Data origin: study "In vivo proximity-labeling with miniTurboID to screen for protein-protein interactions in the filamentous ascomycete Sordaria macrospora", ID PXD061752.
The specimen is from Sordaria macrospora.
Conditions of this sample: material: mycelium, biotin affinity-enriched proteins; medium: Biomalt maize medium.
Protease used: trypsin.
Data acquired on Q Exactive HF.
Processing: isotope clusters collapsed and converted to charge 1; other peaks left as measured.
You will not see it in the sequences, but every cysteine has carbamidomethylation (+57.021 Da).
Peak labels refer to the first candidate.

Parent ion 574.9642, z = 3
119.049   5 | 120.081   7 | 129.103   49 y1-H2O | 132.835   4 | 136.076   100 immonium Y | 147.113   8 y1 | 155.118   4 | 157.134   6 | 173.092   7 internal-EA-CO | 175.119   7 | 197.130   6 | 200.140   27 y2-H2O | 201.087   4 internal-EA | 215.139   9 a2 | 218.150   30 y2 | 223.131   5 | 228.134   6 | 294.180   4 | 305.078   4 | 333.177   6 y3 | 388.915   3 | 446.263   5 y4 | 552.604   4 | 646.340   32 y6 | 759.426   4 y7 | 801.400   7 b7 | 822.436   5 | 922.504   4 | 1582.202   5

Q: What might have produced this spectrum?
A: ELTKEEAYIAELDAK
Posterior probability: 0.99